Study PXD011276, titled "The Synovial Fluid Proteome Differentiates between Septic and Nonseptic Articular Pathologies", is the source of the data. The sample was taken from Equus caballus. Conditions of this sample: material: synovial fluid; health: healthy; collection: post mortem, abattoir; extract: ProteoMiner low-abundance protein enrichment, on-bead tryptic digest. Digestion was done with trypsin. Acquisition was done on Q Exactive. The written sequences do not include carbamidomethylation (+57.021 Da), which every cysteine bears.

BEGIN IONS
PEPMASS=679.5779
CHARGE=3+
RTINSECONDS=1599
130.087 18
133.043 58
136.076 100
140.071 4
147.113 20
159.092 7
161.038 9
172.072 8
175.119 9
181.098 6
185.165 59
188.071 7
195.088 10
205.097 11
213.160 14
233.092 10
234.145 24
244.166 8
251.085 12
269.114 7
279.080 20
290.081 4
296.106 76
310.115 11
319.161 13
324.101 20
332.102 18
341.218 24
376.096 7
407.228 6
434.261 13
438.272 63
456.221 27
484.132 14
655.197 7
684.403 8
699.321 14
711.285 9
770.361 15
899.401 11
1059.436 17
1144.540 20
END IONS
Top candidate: CYCGNCYCEAGWHGDK
Assignment confidence: near certain, 99%
Mods: only the fixed ones
Elemental formula: C83H113N25O28S4
Monoisotopic mass: 2035.7070 Da
Error: +2.4 ppm
Cleavages seen: 10 of 15
Species: Equus caballus
Measured neutral mass: 2035.712 Da
Residues the ladder does not order: C1-Y2, G4-N5, C6-Y7, G11-W12, G14-D15
Marked peaks: 130.087 y1-NH3 | 133.043 a1 | 136.076 imm(Y) | 147.113 y1 | 159.092 imm(W) | 172.072 GN internal | 195.088 HG internal | 290.081 CE internal | 296.106 a2 | 310.115 HGD internal | 319.161 y3 | 324.101 b2 | 332.102 CGN internal | 456.221 y4 | 484.132 b3 | 655.197 b5 | 699.321 y6 | 770.361 y7 | 899.401 y8 | 1059.436 y9